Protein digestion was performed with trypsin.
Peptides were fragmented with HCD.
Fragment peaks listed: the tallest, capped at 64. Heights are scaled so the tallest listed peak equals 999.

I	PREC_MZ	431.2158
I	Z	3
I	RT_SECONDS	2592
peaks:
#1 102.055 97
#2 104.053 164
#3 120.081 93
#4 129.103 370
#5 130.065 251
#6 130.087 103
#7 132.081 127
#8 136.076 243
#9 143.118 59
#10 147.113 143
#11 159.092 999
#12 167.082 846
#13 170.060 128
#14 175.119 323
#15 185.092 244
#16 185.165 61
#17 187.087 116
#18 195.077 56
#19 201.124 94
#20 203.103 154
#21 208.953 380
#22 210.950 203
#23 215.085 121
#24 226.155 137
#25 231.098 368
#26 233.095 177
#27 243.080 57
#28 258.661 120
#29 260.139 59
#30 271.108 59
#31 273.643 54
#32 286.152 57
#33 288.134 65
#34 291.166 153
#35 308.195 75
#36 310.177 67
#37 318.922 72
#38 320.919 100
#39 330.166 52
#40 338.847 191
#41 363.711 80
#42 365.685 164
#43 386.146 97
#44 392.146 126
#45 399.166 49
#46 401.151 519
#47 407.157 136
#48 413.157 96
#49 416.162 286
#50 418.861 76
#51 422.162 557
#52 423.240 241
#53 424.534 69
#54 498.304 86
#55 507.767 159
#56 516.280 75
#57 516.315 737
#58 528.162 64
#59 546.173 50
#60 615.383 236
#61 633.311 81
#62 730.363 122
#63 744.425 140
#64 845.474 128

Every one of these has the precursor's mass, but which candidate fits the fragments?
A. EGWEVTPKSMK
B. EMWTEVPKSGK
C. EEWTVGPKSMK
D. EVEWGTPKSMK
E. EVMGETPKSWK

Option: B; peptide: EMWTEVPKSGK.

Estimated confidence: 99%
Fragment assignments: y1+ (147.113), y3+ (291.166), y5+ (516.315), y5++ (258.661), y6+ (615.383), y6++ (308.195), y7+ (744.425), y8+ (845.474), y8++ (423.240), y9++ (516.280), y1-H2O+ (129.103), y1-NH3+ (130.087), y5-H2O+ (498.304), y7-H2O++ (363.711), y9-NH3++ (507.767), b2-H2O+ (243.080), a1+ (102.055), a2+ (233.095), TEV internal (330.166), Imm-M (104.053), Imm-W (159.092)